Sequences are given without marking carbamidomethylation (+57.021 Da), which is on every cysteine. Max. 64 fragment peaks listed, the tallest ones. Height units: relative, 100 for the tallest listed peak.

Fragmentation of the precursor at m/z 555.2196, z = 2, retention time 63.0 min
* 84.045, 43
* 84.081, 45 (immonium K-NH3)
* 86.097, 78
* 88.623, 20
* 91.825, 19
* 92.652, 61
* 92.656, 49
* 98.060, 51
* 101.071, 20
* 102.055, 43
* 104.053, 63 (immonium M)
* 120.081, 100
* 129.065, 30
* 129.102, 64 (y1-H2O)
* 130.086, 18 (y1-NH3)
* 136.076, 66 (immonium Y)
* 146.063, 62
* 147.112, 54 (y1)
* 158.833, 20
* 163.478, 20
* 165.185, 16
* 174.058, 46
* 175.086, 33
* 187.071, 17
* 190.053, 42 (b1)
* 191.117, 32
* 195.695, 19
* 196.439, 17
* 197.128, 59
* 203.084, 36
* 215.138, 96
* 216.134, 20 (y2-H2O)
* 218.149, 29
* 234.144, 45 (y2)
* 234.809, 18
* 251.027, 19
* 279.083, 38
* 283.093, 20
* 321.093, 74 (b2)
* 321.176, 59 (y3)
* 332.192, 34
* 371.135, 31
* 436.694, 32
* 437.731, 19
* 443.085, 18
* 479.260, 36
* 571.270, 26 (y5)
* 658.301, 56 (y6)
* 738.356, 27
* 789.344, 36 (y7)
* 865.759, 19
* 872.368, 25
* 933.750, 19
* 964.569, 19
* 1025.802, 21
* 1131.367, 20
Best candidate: [Acetyl]-M[Oxidation]MMSSYSSK [50%] or [Acetyl]-MM[Oxidation]MSSYSSK [45%]
These differ only in where the modification sits.
Taxon: Sparus aurata; Measured neutral mass: 1108.425 Da

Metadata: Sampled organism(s): Sparus aurata. The sample: material: skin mucus; treatment: hypoxia. Proteolysis was carried out with trypsin. Source instrument: Q Exactive.